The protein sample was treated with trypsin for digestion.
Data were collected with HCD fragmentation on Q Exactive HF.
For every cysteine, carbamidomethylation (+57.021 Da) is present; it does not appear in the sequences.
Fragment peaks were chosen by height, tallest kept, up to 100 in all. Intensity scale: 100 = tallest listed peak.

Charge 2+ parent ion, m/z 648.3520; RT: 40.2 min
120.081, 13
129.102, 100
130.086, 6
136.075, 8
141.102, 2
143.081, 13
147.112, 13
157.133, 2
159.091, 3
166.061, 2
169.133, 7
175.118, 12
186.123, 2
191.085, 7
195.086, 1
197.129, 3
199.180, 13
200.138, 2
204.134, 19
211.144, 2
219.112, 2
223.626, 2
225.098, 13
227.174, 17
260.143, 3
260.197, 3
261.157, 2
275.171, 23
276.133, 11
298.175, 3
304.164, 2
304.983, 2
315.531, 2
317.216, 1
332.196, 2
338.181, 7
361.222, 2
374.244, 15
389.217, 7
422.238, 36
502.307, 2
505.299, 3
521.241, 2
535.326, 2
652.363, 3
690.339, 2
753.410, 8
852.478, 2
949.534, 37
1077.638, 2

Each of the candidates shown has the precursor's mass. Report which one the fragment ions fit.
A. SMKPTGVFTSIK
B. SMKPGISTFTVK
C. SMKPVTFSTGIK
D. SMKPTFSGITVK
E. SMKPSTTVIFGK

Option C. The number of matched b and y ions is 5 for A, 4 for B, 9 for C, 4 for D and 5 for E.

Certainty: firm
Fragment ions: y1-H2O 129.102 | y9 949.534 | y1 147.112 | imm(F) 120.081 | y7 753.410 | a2 191.085 | y1-NH3 130.086 | y5 505.299 | y6 652.363 | y2 260.197 | int PVT 298.175 | y8 852.478 | y10 1077.638 | y3 317.216